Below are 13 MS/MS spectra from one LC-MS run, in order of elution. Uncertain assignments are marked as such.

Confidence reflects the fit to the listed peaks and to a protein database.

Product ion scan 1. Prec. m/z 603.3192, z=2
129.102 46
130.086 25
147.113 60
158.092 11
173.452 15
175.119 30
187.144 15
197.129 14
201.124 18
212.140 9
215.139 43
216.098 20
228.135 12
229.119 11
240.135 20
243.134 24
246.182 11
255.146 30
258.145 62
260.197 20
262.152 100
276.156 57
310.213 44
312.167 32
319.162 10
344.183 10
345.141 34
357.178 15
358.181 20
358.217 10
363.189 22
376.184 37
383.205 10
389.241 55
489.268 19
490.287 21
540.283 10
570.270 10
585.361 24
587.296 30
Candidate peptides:
- TTEEKVEEIK: low, 60%
- another sequence or form: low, 40%
Annotated peaks: y1+ = 147.113, y3+ = 389.241, y1-H2O+ = 129.102, y1-NH3+ = 130.086, y2+ = 260.197

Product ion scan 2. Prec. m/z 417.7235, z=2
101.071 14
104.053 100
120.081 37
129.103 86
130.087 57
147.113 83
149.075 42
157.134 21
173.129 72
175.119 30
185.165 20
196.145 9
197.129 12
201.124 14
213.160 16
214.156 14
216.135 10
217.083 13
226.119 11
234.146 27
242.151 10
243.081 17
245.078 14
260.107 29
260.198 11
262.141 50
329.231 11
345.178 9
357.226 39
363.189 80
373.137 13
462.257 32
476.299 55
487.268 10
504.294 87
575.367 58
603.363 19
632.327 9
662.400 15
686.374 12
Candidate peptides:
- MQIVTDK: high, 98%
Residues whose order the peaks leave open: M1-Q2
Annotated peaks: imm M = 104.053, y1-H2O+ = 129.103, y1+ = 147.113, y3+ = 363.189, y1-NH3+ = 130.087, y2+ = 262.141, y4+ = 462.257, b2+ = 260.107, b2-NH3+ = 243.081, imm Q = 101.071, y6-NH3+ = 686.374, y3-H2O+ = 345.178

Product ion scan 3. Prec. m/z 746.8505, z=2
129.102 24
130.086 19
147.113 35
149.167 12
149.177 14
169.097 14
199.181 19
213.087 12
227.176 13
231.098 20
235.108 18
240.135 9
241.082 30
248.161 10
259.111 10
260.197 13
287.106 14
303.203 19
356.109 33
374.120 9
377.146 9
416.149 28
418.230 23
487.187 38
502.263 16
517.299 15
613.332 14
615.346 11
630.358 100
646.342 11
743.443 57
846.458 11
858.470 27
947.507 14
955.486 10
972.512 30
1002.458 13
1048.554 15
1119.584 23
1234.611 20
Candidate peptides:
- EEDFNDIPRETK: high, 99%
Residues whose order the peaks leave open: P8-E10
Annotated peaks: y5+ = 630.358, y6+ = 743.443, y1+ = 147.113, b3-H2O+ = 356.109, b2-H2O+ = 241.082, y8+ = 972.512, y7+ = 858.470, y1-H2O+ = 129.102, y9+ = 1119.584, y10+ = 1234.611, a2+ = 231.098, y1-NH3+ = 130.086, y5-NH3+ = 613.332, y8-NH3+ = 955.486, y2+ = 248.161, int(DFN) = 377.146, b3+ = 374.120

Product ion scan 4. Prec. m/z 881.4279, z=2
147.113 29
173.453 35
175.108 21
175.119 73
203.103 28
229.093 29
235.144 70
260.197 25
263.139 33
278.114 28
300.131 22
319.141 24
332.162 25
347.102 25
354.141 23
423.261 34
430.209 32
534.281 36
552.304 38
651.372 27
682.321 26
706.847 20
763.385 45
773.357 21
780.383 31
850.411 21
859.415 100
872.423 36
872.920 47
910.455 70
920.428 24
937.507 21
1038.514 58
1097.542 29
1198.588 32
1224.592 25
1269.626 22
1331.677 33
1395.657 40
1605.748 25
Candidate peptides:
- TTFGNWQFTQGYRR: low, 60%
- another sequence or form: low, 40%
Annotated peaks: y1+ = 175.119, y7-NH3+ = 910.455, y8-NH3+ = 1038.514, precursor-NH3++ = 872.920, y6-NH3+ = 763.385, y11-NH3+ = 1395.657, y4-NH3+ = 534.281, precursor-H2O++ = 872.423, y12++ = 780.383, b2+ = 203.103, y9-NH3+ = 1224.592, b3-H2O+ = 332.162, int(FGN) = 319.141, a2+ = 175.108, y11++ = 706.847

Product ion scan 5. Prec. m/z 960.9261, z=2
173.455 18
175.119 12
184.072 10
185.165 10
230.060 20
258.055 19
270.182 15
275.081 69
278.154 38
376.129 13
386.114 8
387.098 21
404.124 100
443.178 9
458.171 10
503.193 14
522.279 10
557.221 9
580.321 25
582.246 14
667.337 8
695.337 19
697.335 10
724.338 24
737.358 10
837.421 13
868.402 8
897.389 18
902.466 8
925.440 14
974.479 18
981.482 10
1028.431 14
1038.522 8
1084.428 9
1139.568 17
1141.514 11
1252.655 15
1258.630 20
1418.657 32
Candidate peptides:
- C[Carbamidomethyl]NEVC[Carbamidomethyl]GGGLHISDMIMK: high, 99%
Residues whose order the peaks leave open: C1-N2, G6-L9, S12-D13, M14-I15, M16-K17
Annotated peaks: b3+ = 404.124, b2+ = 275.081, y2+ = 278.154, y13+ = 1418.657, y6+ = 724.338, b3-NH3+ = 387.098, y12+ = 1258.630, b2-NH3+ = 258.055, y8+ = 974.479, b4+ = 503.193, y7+ = 837.421, a3+ = 376.129, y4+ = 522.279, b10+ = 1084.428, b3-H2O+ = 386.114

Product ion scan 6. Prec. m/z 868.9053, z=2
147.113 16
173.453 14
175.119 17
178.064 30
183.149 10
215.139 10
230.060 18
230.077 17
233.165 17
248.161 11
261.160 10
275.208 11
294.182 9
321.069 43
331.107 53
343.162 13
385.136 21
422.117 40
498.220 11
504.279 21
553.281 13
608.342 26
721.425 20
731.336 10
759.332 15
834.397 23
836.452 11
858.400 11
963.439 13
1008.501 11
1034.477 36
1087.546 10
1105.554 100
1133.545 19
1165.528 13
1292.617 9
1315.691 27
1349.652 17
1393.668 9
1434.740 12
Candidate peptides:
- C[Carbamidomethyl]C[Carbamidomethyl]TPLPGDDIGGFVTK: high, 99%
Residues whose order the peaks leave open: P4-L5, G7-D8, G11-V14
Annotated peaks: y11+ = 1105.554, b2+ = 321.069, b3+ = 422.117, y13+ = 1315.691, y6+ = 608.342, int(PGDD) = 385.136, y7+ = 721.425, y1+ = 147.113, y11++ = 553.281, int(DIGG) = 343.162, y2+ = 248.161, y8+ = 836.452, y10+ = 1008.501, int(PGDDI) = 498.220, y11-H2O+ = 1087.546

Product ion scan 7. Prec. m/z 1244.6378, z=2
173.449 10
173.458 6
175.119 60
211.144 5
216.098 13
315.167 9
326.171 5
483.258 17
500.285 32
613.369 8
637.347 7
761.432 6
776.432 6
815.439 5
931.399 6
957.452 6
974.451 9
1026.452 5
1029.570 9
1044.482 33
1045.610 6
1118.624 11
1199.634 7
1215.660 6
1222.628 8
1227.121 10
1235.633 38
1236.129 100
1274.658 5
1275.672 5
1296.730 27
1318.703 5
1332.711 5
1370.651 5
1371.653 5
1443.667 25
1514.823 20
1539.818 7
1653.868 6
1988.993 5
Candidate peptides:
- QAGASVGC[Carbamidomethyl]SRPVAETLQYLPLDR: fairly high, 90%
Residues whose order the peaks leave open: Q1-R10, P11-V12, A13-E14, T15-Q17, P20-D22
Annotated peaks: precursor-NH3++ = 1236.129, y1+ = 175.119, precursor-H2O++ = 1235.633, y4+ = 500.285, y13+ = 1514.823, y4-NH3+ = 483.258, int(GAS) = 216.098, y9+ = 1118.624, b10+ = 974.451, int(GASV) = 315.167, y5+ = 613.369, y6+ = 776.432, b19+ = 1988.993, y11+ = 1318.703, int(PLD) = 326.171, b14+ M+1 = 1371.653, int(LP) = 211.144, b14+ = 1370.651

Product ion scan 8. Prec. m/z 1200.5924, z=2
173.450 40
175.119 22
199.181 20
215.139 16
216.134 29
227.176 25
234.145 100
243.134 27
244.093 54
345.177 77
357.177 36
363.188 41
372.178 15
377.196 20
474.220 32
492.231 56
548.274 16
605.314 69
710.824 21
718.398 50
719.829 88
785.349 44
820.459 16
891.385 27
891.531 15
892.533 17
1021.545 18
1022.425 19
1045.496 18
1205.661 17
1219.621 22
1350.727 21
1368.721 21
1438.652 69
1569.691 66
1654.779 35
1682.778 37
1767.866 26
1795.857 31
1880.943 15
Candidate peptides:
- LGETFPERDTYEMILLEESK: fairly high, 85%
- IGETFPERDTYEMILLEESK: very low, 5%
Residues whose order the peaks leave open: L1-F5, P6-D9, T10-E12, S19-K20
Annotated peaks under the best match: y2+ = 234.145, b12++ = 719.829, y3-H2O+ = 345.177, y5+ = 605.314, b12+ = 1438.652, b13+ = 1569.691, y4+ = 492.231, y6+ = 718.398, b13++ = 785.349, y3+ = 363.188, b14+ = 1682.778, a14+ = 1654.779, y4-H2O+ = 474.220, b15+ = 1795.857, y2-H2O+ = 216.134, int(LE) = 243.134, a15+ = 1767.866, int(IL) = 227.176, b12-H2O++ = 710.824, int(IL-CO) = 199.181, b9+ = 1045.496, int(LE-CO) = 215.139, b5+ = 548.274, int(LEE) = 372.178

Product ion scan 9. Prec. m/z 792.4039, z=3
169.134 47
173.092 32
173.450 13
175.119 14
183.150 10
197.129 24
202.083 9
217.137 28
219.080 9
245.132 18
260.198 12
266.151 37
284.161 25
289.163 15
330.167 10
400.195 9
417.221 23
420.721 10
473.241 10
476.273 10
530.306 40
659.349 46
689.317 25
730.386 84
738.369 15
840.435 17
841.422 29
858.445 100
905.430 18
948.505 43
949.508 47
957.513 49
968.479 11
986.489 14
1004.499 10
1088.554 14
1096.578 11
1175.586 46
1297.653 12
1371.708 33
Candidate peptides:
- LMETTTIDVPVSMVQAEIQNR: high, 99%
Residues whose order the peaks leave open: L1-M2, E3-D8, P10-V11
Annotated peaks: y7+ = 858.445, y6+ = 730.386, y8+ = 957.513, int(VP-CO) = 169.134, y5+ = 659.349, y10+ = 1175.586, y4+ = 530.306, int(PVS-H2O) = 266.151, y12+ = 1371.708, y7-NH3+ = 841.422, a2+ = 217.137, int(PVS) = 284.161, int(VP) = 197.129, y3+ = 417.221, b2+ = 245.132, b8+ = 905.430, y7-H2O+ = 840.435, y2+ = 289.163, y9+ = 1088.554, b9-H2O+ = 986.489, y1+ = 175.119, b9+ = 1004.499, y7-H2O++ = 420.721, int(TID) = 330.167, int(SM) = 219.080, y3-NH3+ = 400.195

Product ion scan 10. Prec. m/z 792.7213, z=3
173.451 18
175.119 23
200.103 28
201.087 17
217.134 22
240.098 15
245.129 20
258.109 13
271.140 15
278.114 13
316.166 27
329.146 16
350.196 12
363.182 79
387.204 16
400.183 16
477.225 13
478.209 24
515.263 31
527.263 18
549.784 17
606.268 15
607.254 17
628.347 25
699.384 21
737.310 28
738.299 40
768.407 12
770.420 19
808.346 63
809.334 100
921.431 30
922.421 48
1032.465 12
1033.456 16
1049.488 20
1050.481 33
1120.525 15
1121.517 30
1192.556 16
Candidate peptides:
- GTPFAAQIAAEQAAQIAMENGMR: fairly high, 90%
Residues whose order the peaks leave open: G1-A13, G21-M22
Annotated peaks: y3+ = 363.182, y7+ = 808.346, int(PFAAQ) = 515.263, y8+ = 921.431, y6+ = 737.310, int(PFA) = 316.166, int(PFAAQI) = 628.347, y1+ = 175.119, y9+ = 1049.488, b6-H2O+ = 527.263, int(PFAA) = 387.204, int(AEQ) = 329.146, int(AAEQ) = 400.183, int(AAQ) = 271.140, y10+ = 1120.525, y5+ = 606.268, y4+ = 477.225, b8-H2O+ = 768.407, y9-NH3+ = 1032.465

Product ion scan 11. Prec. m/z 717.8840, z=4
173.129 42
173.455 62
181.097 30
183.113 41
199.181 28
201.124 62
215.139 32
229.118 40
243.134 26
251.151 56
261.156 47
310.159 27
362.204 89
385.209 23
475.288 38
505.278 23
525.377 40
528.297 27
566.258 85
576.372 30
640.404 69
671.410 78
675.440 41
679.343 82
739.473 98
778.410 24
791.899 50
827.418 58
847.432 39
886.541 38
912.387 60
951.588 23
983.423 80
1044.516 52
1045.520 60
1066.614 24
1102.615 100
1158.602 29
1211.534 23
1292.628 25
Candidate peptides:
- KLLGIDVFTDIASEFRYNDPVITNK: fairly high, 90%
Residues whose order the peaks leave open: K1-I5, T9-D10, S13-D19, P20-V21, N24-K25
Annotated peaks: b10+ = 1102.615, b7+ = 739.473, y3+ = 362.204, y6+ = 671.410, b6+ = 640.404, int(ID-CO) = 201.124, y14++ = 827.418, y13++ = 791.899, y2+ = 261.156, b5+ = 525.377, int(ID) = 229.118, b8+ = 886.541, y4+ = 475.288, int(IT) = 215.139, y7-NH3++ = 385.209

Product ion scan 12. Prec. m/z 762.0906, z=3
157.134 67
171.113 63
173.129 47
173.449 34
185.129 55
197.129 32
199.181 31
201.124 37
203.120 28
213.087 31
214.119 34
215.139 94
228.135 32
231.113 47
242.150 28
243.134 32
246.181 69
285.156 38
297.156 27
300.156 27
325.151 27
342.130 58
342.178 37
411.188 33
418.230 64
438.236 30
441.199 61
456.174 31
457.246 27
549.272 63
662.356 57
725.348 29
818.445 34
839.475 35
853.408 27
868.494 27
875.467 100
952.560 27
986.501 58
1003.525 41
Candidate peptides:
- LPSREQLLSM[Oxidation]LLNSMLGPIR: very low, 35%
- LPSREQLLSMLLNSM[Oxidation]LGPIR: very low, 25%
- another sequence or form: low, 40%
Annotated peaks under the best match: nothing assigned

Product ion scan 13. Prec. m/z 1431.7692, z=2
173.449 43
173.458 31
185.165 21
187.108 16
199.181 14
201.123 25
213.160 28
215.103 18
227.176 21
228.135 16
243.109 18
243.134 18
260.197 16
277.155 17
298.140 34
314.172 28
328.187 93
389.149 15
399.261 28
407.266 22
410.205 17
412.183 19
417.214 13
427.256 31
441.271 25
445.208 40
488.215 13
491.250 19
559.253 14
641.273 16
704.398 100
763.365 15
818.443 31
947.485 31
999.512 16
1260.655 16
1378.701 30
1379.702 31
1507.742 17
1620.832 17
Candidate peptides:
- LVDVLYNQALLLEGFNIENPAEFIK: fairly high, 90%
Residues whose order the peaks leave open: L1-V2, L5-L11, G14-I17, P20-E22, I24-K25
Annotated peaks: y6+ = 704.398, b3+ = 328.187, int(PAEF) = 445.208, int(PAE) = 298.140, b4+ = 427.256, y12+ M+1 = 1379.702, y7+ = 818.443, y8+ = 947.485, y12+ = 1378.701, b2+ = 213.160, int(VDV) = 314.172, a4+ = 399.261, y3+ = 407.266, int(LL) = 227.176, a2+ = 185.165, int(ENPA) = 412.183, int(DVLY) = 491.250, int(NQ) = 243.109, int(VD) = 215.103, int(LE) = 243.134, int(LY) = 277.155, y14+ = 1620.832, y13+ = 1507.742, y2+ = 260.197, int(NI) = 228.135, int(VD-CO) = 187.108, b9-NH3+ = 999.512, int(LL-CO) = 199.181

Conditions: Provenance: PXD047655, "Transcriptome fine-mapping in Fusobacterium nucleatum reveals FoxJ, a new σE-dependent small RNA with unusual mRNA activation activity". Sample from Fusobacterium nucleatum subsp. nucleatum ATCC 23726. Sample details: strain: ATCC 23726; material: cells; genome: NZ_CP028109.1. Digestion of the proteins employed trypsin. The fragmentation method was HCD, and the measurements were made on Orbitrap Fusion.